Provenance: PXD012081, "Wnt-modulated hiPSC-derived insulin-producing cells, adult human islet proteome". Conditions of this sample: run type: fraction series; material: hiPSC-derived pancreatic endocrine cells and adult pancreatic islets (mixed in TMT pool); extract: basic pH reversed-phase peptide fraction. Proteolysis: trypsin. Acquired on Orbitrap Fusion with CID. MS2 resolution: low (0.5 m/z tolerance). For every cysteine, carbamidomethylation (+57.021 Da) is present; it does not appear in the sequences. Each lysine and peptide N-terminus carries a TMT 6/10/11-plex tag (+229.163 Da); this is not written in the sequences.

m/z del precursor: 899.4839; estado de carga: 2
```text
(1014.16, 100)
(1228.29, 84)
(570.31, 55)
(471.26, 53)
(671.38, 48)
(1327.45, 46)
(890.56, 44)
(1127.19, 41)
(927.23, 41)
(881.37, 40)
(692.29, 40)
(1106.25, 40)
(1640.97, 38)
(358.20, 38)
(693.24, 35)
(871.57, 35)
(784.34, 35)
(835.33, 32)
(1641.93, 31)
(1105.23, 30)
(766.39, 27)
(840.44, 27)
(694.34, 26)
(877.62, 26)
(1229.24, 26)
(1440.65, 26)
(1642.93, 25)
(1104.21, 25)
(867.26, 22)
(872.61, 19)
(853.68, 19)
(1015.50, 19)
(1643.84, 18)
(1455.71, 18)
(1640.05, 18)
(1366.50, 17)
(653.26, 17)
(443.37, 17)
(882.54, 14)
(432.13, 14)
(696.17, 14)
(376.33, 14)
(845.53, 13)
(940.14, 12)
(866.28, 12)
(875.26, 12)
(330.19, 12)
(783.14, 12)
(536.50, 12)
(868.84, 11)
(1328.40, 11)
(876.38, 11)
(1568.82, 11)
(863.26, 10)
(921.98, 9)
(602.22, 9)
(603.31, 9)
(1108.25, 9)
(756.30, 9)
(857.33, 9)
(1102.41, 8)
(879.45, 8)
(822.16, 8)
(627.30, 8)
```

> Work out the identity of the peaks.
{"y1": 376.33, "y3": 696.17, "y4": 783.14, "y5": 840.44, "y6": 927.23, "y7": 1014.16, "y8": 1127.19, "y9": 1228.29, "y10": 1327.45, "y11": 1440.65, "b2": 358.20, "b3": 471.26, "b4": 570.31, "b5": 671.38, "b6": 784.34, "b7": 871.57, "b9": 1015.50, "b10": 1102.41, "b5-18": 653.26, "b6-18": 766.39, "a2": 330.19, "a3": 443.37, "prec-18^2": 890.56, "b7 isotope": 872.61, "y9 isotope": 1229.24, "y10 isotope": 1328.40}

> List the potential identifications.
GAIVTISSGSCCK, 0.99

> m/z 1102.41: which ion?
The ion b10 accounts for m/z 1102.41: the first 10 residues (GAIVTISSGS), charge 1+.